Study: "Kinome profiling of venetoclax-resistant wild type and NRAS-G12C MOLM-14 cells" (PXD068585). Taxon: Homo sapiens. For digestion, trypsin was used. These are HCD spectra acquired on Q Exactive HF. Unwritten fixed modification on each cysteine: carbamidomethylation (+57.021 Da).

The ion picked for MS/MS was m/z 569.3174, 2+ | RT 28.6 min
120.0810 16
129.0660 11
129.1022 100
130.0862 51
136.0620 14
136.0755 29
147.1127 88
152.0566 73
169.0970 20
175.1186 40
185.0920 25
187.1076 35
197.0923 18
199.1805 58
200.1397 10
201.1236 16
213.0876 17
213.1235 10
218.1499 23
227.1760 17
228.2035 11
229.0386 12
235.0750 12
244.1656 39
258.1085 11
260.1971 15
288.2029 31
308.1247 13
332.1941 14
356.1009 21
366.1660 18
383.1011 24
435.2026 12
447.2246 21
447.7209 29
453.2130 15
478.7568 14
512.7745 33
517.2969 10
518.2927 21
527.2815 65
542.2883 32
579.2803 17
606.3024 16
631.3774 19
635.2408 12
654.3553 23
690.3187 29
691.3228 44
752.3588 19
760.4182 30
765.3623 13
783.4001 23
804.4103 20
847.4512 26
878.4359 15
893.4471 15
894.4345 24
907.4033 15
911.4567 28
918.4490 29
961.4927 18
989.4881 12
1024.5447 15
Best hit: ILQEHEQIK
Chance of being right: 99%
Modified residues: none
Formula: C50H84N14O16
Monoisotopic mass: 1136.6190 Da
Error: +1.1 ppm
Share of listed intensity explained: 35%
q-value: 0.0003
From protein: Eukaryotic translation initiation factor 3 subunit A (EIF3A, Q14152)
Protein positions: 624-632
Neutral mass: 1136.620 Da
Ions assigned: {"y(1)-H2O": 129.1022, "y(1)": 147.1127, "a(2)": 199.1805, "y(1)-NH3": 130.0862, "y(8)^2": 512.7745, "y(7)-NH3^2": 447.7209, "y(7)": 911.4567, "y(7)-NH3": 894.4345, "y(5)": 654.3553, "y(6)": 783.4001, "y(7)-H2O^2": 447.2246, "b(2)": 227.1760, "y(2)": 260.1971, "y(8)": 1024.5447, "b(7)": 878.4359, "y(7)-H2O": 893.4471, "y(4)": 517.2969}